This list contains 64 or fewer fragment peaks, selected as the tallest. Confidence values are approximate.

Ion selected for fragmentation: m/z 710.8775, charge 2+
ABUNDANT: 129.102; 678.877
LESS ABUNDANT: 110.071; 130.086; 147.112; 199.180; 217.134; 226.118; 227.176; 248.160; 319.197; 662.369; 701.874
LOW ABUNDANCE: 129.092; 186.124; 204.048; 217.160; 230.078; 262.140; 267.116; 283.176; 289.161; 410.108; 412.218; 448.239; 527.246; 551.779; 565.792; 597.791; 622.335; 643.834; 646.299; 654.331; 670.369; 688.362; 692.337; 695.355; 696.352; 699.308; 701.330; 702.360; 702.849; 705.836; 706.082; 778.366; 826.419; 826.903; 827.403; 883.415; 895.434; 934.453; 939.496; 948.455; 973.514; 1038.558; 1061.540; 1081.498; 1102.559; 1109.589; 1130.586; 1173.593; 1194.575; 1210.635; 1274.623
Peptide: LLLM(ox)SRNEEATK
Confidence: near certain, 99%
Modified residues: oxidation on M4; Molecular formula: C59H105N17O21S; Theoretical neutral mass: 1419.7392 Da; Error: +0.9 ppm; Matched intensity: 63%; Protein: RNA-binding protein FXR2 (Fxr2, Q9WVR4); Taxon: Mus musculus; Order not fixed by the main ion series: S5-E8
Fragment ions: 129.10 is y(1)-H2O; 130.09 is y(1)-NH3; 147.11 is y(1); 199.18 is a(2); 227.18 is b(2); 248.16 is y(2); 319.20 is y(3); 448.24 is y(4); 551.78 is b(9)++; 565.79 is y(10)-CH4SO++; 597.79 is y(10)++; 622.34 is y(11)-CH4SO++; 654.33 is y(11)++; 678.88 is p-CH4SO++; 701.87 is p-H2O++; 702.36 is p-NH3++; 934.45 is y(8); 973.51 is b(8); 1038.56 is b(9)-CH4SO; 1081.50 is y(9); 1102.56 is b(9); 1109.59 is b(10)-CH4SO; 1173.59 is b(10); 1194.58 is y(10); 1210.64 is b(11)-CH4SO; 1274.62 is b(11)

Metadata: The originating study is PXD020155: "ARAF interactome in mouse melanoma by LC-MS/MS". Source organism: Mus musculus. Proteins were digested with trypsin. The mass spectrometer used was Q Exactive HF-X, with HCD as the fragmentation method.